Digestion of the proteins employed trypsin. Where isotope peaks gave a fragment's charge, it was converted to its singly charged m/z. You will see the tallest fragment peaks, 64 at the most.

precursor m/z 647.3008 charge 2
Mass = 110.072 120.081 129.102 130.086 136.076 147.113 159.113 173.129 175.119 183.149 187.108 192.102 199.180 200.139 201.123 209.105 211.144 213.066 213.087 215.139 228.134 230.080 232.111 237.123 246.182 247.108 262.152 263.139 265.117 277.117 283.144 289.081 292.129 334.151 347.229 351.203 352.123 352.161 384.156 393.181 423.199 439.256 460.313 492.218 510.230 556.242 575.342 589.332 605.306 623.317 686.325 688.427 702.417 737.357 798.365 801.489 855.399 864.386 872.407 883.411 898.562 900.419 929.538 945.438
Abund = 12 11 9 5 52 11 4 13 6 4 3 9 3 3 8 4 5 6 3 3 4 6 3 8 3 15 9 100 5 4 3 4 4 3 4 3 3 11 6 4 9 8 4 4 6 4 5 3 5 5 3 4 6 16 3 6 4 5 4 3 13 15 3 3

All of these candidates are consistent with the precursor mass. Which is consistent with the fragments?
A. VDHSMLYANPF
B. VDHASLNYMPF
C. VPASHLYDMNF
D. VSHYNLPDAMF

Result: B, VDHASLNYMPF.

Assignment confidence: 0.99
Fragment ions: {"263.139": "y2", "136.076": "imm Y", "737.357": "b7", "900.419": "b8", "173.129": "SL-CO internal", "110.072": "imm H", "120.081": "imm F", "352.161": "b3", "423.199": "b4", "201.123": "SL internal", "510.230": "b5", "623.317": "b6", "605.306": "b6-H2O", "492.218": "b5-H2O", "209.105": "HA internal", "228.134": "LN internal", "556.242": "b10-NH3(2+)", "200.139": "LN-CO internal", "187.108": "a2", "334.151": "b3-H2O"}